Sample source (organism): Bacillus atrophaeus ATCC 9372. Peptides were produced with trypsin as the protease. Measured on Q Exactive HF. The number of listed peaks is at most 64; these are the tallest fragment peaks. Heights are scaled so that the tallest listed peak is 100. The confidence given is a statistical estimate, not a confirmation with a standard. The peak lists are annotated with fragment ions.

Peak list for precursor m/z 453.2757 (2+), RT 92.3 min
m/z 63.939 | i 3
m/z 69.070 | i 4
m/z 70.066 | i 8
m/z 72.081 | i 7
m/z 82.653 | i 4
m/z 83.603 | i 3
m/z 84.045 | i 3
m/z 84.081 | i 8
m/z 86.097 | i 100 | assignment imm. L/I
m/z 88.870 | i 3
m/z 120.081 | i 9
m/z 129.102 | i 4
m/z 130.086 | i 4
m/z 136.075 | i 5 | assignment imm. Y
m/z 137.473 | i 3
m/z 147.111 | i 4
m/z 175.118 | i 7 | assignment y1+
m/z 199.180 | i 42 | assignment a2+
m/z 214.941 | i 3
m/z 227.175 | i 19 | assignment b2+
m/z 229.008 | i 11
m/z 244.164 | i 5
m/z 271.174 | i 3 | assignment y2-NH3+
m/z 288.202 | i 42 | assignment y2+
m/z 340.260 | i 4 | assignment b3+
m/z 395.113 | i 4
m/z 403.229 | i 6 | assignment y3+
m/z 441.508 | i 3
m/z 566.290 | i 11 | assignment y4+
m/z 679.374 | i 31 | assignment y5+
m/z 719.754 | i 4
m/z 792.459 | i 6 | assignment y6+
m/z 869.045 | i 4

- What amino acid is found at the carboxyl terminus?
  R, that is, arginine.

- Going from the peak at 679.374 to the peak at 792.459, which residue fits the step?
  With a residue mass of 113.084, leucine or isoleucine (L/I) matches the gap of 113.085.

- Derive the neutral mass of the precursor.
  The m/z less the proton mass (1.00728), all multiplied by 2, is 904.537 Da.

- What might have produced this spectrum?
  * ILLYDLR (prob. 99%)

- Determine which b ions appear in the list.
  b2 and b3.

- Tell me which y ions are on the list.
  y1, y2, y3, y4, y5 and y6.

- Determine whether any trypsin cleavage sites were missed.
  Missed cleavages: none.